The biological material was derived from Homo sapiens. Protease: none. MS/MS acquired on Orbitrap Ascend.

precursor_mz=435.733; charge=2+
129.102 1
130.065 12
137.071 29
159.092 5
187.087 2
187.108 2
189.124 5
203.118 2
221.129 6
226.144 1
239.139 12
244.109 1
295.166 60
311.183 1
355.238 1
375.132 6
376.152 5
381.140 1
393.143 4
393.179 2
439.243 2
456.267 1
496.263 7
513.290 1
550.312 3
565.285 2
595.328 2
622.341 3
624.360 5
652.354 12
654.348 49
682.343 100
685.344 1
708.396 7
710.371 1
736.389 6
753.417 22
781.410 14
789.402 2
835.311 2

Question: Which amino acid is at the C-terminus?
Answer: A = alanine.

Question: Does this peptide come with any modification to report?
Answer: No reportable modification.

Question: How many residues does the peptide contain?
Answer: Length: 9 residues.

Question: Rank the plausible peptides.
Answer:
  GPRGAGWVA | 99%

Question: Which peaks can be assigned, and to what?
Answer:
- 189.12: y2
- 311.18: b3
- 439.24: b5
- 496.26: b6
- 682.34: b7
- 781.41: b8
- 137.07: b2-H2O
- 654.35: a7
- 753.42: a8
- 244.11: int GW
- 159.09: Imm-W

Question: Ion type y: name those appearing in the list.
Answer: y2.